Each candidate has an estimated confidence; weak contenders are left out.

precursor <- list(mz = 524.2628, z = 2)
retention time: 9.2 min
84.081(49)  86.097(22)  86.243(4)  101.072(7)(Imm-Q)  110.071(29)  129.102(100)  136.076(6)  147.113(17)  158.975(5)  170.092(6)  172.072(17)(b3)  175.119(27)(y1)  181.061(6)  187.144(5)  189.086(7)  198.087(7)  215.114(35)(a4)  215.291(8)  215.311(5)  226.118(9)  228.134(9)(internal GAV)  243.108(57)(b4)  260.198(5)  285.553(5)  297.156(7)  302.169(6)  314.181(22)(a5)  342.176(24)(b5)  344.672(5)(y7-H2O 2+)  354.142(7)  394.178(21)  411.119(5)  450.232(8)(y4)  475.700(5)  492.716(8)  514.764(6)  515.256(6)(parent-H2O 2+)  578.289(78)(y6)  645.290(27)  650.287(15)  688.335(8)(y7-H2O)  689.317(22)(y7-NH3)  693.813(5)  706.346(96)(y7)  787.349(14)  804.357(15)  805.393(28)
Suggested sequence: GGGAVQGASSTR (firm, 99%)
Molecular formula: C40H70N16O17; Theoretical neutral mass: 1046.5105 Da; Error: +0.5 ppm; Explained intensity: 48%; Observed mass: 1046.511 Da; Order not fixed by the main ion series: G7-A8, S9-T11

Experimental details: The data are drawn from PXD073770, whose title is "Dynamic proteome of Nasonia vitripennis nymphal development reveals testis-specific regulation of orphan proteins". Biological source: Nasonia vitripennis. Proteins were subjected to digestion with trypsin. For these measurements the instrument was Q Exactive HF.